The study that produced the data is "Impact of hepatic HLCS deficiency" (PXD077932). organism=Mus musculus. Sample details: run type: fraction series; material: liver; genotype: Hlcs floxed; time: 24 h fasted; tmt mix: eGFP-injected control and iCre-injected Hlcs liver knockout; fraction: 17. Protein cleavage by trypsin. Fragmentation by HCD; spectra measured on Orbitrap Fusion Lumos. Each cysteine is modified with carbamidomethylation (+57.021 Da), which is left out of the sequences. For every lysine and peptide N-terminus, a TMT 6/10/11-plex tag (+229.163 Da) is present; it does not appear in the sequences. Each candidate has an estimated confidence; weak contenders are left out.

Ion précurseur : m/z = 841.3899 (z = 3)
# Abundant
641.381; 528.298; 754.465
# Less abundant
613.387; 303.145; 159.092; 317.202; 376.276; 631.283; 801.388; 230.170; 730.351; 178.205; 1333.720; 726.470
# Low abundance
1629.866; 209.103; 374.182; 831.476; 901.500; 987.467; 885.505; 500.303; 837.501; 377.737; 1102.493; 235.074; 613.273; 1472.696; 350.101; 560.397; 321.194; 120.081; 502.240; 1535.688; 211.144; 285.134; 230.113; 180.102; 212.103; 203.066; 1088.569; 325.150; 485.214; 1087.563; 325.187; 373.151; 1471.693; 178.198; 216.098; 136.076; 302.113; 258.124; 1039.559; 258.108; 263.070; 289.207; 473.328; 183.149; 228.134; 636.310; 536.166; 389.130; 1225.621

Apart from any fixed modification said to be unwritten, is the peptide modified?
Yes, the following: oxidation on M11.

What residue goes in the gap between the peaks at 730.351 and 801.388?
The match is alanine (A): gap 71.037, residue mass 71.037.

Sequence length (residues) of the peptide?
20 residues.

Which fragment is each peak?
120.081 imm(F) | 159.092 imm(W) | 203.066 int(SD) | 209.103 int(AH) | 212.103 int(PN) | 228.134 int(NI) | 230.113 int(EQ-28) | 230.170 intact tag | 235.074 int(DM(+15.99)-28) | 258.108 int(EQ) | 258.124 int(WA) | 263.070 int(DM(+15.99)) | 285.134 y2-18 | 289.207 a1 | 302.113 int(DW) | 303.145 y2 | 317.202 b1 | 325.187 int(PNI) | 373.151 int(DWA) | 374.182 y3 | 389.130 int(SDAD) | 485.214 y4-17 | 500.303 a3 | 502.240 y4 | 528.298 b3 | 613.273 y5-18 | 613.387 a4 | 631.283 y5 | 641.381 b4 | 726.470 a5 | 730.351 y6 | 754.465 b5 | 801.388 y7 | 885.505 b6 | 987.467 y8 | 1087.563 b8 | 1088.569 b8 isotope | 1102.493 y9 | 1471.693 b12-64 | 1472.696 b12-64 isotope | 1535.688 b12

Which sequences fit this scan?
SPNIIMSDADM(+15.99)DWAVEQAHF, probability 95%

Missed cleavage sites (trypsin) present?
Count: 0.

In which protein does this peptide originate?
Aldehyde dehydrogenase, mitochondrial (Aldh2, P47738), residues 292 to 311.

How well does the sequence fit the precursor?
The calculated value is m/z 841.3892, and the resulting error is +0.9 ppm.

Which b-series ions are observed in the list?
b1, b3, b4, b5, b6, b8 and b12.